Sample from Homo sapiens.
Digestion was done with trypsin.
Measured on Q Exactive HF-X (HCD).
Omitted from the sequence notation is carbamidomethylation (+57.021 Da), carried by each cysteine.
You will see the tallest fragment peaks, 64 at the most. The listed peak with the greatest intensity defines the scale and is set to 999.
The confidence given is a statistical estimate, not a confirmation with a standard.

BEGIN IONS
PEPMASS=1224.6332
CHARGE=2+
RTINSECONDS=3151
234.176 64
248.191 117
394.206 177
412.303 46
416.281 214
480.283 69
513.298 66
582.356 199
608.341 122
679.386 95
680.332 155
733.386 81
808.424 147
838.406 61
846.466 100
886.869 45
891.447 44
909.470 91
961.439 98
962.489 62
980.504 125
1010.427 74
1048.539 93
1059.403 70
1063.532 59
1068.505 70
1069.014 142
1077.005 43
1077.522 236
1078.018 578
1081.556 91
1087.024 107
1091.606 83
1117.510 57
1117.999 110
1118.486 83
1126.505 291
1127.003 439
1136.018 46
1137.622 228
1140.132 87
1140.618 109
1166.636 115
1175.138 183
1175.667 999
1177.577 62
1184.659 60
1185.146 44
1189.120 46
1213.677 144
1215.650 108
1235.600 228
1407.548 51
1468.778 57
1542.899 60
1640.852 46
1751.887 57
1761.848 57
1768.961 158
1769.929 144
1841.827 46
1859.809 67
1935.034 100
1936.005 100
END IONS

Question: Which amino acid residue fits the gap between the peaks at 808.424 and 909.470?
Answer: Measured gap 101.046 versus residue mass 101.048: a match to threonine (T).

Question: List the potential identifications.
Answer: APPTLQAETATK[Label:2H(4)]PQATSAPS[Phospho]PAPK[Label:2H(4)]
Estimated confidence: 0.99

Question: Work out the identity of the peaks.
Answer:
| m/z | ion |
|---|---|
| 234.176 | int TK[Label:2H(4)] |
| 248.191 | y2 |
| 416.281 | y4 |
| 480.283 | b5 |
| 582.356 | y6-98 |
| 608.341 | b6 |
| 679.386 | b7 |
| 680.332 | y6 |
| 808.424 | b8 |
| 838.406 | y8 |
| 909.470 | b9 |
| 962.489 | b10-18 |
| 980.504 | b10 |
| 1081.556 | b11 |
| 1091.606 | y22-98(2+) |
| 1137.622 | y12-98 |
| 1140.132 | y23-98(2+) |
| 1189.120 | y23(2+) |
| 1213.677 | b12 |
| 1235.600 | y12 |
| 1468.778 | y14 |
| 1640.852 | y16 |
| 1935.034 | b20-98 |

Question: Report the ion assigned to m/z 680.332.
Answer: You are looking at y6 at m/z 680.332, which corresponds to the last 6 residues (PSPAPK), charge 1+.

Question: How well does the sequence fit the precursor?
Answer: The theoretical m/z is 1224.6347, which gives an error of -1.2 ppm.

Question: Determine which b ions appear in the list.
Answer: b5, b6, b7, b8, b9, b10, b11 and b12.

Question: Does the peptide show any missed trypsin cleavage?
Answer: Count: 0.